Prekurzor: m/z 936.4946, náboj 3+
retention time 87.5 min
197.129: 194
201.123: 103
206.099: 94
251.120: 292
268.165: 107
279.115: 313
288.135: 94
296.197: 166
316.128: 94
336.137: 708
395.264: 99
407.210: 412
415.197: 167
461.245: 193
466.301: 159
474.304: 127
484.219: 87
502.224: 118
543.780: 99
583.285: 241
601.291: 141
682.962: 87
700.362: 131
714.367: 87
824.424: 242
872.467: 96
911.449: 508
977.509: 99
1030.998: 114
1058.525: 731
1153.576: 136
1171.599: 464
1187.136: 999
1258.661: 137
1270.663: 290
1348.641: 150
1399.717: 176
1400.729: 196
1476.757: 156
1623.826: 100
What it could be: {"MFGVPVVVAVNAFKTDTEAELDLVSR": "90%"}
PTMs: none; Calculated monoisotopic mass: 2806.4575 Da; Mass error: +1.6 ppm; Intensity explained: 37%; Backbone bonds with an ion: 7 of 25; Protein match: C-1-tetrahydrofolate synthase, cytoplasmic (MTHFD1, A4FUD0); Observed mass: 2806.462 Da
Explained peaks: 251.120 = a2 | 279.115 = b2 | 296.197 = int VPV | 336.137 = b3 | 395.264 = int VPVV | 466.301 = int PVVVA | 474.304 = y4 | 1187.136 = y22++ | 1348.641 = y12 | 1476.757 = y13 | 1623.826 = y14

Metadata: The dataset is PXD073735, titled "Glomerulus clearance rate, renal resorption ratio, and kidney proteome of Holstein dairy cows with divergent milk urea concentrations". Organism(s): Bos taurus. The study asks why Holstein dairy cows with high milk urea concentrations have lower renal clearance of urea, uric acid and creatinine. It compares renal clearance and the kidney cortex and medulla proteome of 9 high-milk-urea cows with 9 low-milk-urea cows kept on the same diet. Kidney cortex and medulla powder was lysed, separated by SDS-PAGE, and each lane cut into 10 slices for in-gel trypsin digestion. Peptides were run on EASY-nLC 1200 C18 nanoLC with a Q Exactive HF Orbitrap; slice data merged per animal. Protein digestion was performed with trypsin. MS used: Q Exactive HF.